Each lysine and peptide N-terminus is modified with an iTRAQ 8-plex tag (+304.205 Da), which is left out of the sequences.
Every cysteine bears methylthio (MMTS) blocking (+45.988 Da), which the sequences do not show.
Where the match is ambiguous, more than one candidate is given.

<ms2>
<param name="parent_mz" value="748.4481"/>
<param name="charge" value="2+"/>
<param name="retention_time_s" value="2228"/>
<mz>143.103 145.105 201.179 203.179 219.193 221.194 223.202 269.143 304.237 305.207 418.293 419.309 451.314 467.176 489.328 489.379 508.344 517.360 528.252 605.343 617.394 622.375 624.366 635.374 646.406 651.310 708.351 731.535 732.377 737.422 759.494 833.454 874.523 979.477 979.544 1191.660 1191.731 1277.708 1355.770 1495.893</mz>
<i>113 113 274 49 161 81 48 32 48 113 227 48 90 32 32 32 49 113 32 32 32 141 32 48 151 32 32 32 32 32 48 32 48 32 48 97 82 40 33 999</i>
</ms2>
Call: LVEIDNGK (high)
Precursor error: -3.4 ppm; Matched intensity: 54%; Protein's organism: Homo sapiens
Matched peaks:
451.314 y1
508.344 y2
622.375 y3
737.422 y4
979.544 y6
418.293 b1
517.360 b2
646.406 b3
759.494 b4
874.523 b5
833.454 y5-NH3
489.379 a2
1495.893 precursor

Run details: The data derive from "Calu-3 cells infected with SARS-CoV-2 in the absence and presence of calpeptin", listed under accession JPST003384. Sample organism: Homo sapiens. The sample: strain: Calu-3; material: cells. Enzymatic digestion was performed using trypsin. Which instrument? TripleTOF 5600.